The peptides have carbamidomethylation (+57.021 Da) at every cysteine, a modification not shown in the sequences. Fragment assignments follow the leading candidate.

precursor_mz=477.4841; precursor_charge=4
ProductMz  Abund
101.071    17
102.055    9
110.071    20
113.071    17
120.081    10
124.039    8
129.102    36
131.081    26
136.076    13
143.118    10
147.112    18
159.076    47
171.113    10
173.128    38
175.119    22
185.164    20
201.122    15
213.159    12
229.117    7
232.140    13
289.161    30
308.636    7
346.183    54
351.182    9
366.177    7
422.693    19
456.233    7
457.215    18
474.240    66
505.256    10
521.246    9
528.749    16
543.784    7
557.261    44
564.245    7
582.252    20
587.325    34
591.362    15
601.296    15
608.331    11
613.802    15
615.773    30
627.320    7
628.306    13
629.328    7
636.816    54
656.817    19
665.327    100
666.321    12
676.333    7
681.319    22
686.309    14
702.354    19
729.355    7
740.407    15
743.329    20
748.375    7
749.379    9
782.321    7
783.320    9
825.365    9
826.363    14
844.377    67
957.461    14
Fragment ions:
- y1 +R, 175.119
- y2 +N, 289.161
- y8++, 528.749
- y9++ +G, 557.261
- y10++ +L, 613.802
- b2 +VE, 229.117
- b3 +H, 366.177
- b5 +SE, 582.252
- b6 +V, 681.319
- b5-H2O, 564.245
- b11-H2O++, 601.296
- a2, 201.122
- E immonium, 102.055
- H immonium, 110.071
- F immonium, 120.081
ID: VEHSEVLGPDRHFDNR
Estimated confidence: 0.99
PTMs: none
Explained intensity: 21%
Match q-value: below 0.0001
Residues whose order the peaks leave open: V1-E2, S4-E5, P9-D14
Another precursor seems to contribute: TGADRDLDLQNGR, charge 3, m/z 477.57; its peaks: b2 159.076, y2 232.140, y3 346.183, y4 474.240, y5 587.325, y6 702.354, b7 729.355, b8 844.377, b9 957.461

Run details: The peptides come from proteins digested with trypsin. Spectra were recorded on Orbitrap Exploris 480 using HCD fragmentation.